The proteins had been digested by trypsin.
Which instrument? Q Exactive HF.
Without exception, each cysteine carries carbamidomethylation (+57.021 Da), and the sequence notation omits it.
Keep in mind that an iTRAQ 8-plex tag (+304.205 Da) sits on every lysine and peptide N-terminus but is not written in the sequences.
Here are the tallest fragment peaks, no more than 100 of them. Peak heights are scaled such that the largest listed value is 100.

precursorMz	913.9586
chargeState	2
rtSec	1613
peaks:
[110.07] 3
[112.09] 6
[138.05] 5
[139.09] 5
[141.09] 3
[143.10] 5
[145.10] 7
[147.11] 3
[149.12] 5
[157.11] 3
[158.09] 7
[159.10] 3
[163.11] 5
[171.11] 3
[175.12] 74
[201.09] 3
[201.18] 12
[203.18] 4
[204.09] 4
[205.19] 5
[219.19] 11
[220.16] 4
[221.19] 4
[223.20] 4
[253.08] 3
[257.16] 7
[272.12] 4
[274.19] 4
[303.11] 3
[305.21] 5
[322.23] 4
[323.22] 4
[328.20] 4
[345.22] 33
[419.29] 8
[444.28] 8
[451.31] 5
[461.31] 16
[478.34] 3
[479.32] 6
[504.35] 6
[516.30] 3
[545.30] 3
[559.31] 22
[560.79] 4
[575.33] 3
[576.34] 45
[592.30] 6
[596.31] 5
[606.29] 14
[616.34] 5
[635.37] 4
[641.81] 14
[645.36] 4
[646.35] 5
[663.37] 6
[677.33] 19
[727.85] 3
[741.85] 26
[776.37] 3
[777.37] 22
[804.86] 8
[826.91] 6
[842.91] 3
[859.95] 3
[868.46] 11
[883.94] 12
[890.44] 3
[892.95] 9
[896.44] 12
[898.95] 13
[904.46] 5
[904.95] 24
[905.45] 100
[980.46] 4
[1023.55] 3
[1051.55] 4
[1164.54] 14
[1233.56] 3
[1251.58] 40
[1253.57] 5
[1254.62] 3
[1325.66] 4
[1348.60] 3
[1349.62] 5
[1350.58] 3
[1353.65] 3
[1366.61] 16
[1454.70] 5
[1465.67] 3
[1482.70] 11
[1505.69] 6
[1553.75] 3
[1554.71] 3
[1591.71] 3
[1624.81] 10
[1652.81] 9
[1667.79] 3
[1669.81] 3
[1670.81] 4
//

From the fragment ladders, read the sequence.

The neutral mass is 1825.903 Da for the 2+ precursor at m/z 913.9586.

Reading the y ions from the C-terminus, with water plus a proton (19.018) as the start:
y1 175.12: +156.10 = R
y2 274.19: +99.07 = V
y3 345.22: +71.03 = A
y5 545.30: +200.08 = a gap, perhaps A + E
y6 616.34: +71.04 = A
y7 776.37: +160.03 = C(+57.02)
y9 980.46: +204.09 = a gap, perhaps F + G
y11 1164.54: +184.08 = a gap, perhaps P + S
y12 1251.58: +87.04 = S
y13 1366.61: +115.03 = D
What remains between the final y ion and the whole peptide (MH+)? 460.30 = R with the terminal +304.21

Start at 1.007 (a proton) and follow the b series from the N-terminus:
b1 461.31: +460.30 = R with the terminal +304.21
b2 576.34: +115.03 = D
b3 663.37: +87.03 = S
b ion 1051.55: +388.18 = a stretch of undetermined residues
b ion 1353.65: +302.10 = a stretch of undetermined residues
b ion 1482.70: +129.05 = E
b ion 1553.75: +71.05 = A
b ion 1652.81: +99.06 = V
Delta mass, final b ion to full peptide (MH+ minus water): 156.09 = R

Joining the ladders at b 1353.65 and y 545.30: 71.03 = A

That gives RDS<184.08><204.09>CAAEAVR; these steps do not settle the rest.

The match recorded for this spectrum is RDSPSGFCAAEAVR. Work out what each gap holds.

PS weighs 184.085, for the gap of 184.08.
GF weighs 204.090, for the gap of 204.09.
The peptide's calculated mass is 1825.905 Da.

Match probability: 99%
Ion assignments: 175.12: y1+ | 274.19: y2+ | 345.22: y3+ | 545.30: y5+ | 616.34: y6+ | 776.37: y7+ | 980.46: y9+ | 1164.54: y11+ | 1251.58: y12+ | 1366.61: y13+ | 461.31: b1+ | 576.34: b2+ | 663.37: b3+ | 1051.55: b7+ | 606.29: b8++ | 641.81: b9++ | 1353.65: b10+ | 677.33: b10++ | 1482.70: b11+ | 741.85: b11++ | 1553.75: b12+ | 777.37: b12++ | 1652.81: b13+ | 826.91: b13++ | 157.11: y1-H2O+ | 158.09: y1-NH3+ | 257.16: y2-NH3+ | 328.20: y3-NH3+ | 1233.56: y12-H2O+ | 1348.60: y13-H2O+ | 559.31: b2-NH3+ | 645.36: b3-H2O+ | 646.35: b3-NH3+ | 1465.67: b11-NH3+ | 635.37: a3+ | 1023.55: a7+ | 1325.66: a10+ | 1454.70: a11+ | 1624.81: a13+ | 904.95: precursor-H2O++ | 905.45: precursor-NH3++ | 171.11: int AV | 201.09: int AE | 272.12: int SPS | 303.11: int CAA | 112.09: immonium R-NH3